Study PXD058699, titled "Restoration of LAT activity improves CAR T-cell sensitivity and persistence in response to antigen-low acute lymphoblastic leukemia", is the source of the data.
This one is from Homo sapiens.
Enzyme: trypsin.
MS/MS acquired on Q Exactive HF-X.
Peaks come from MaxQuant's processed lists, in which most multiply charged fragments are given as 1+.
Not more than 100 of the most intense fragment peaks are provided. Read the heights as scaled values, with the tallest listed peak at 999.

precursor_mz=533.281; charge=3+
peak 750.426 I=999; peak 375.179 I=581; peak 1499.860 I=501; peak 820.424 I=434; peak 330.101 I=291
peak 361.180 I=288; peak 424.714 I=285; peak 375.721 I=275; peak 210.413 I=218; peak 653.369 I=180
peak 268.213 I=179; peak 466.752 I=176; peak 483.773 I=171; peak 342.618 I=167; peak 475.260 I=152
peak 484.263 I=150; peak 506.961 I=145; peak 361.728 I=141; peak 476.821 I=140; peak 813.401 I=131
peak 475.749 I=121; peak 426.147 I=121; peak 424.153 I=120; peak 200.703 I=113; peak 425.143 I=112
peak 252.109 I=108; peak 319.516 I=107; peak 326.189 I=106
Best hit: unknown
Neutral mass: 1596.821 Da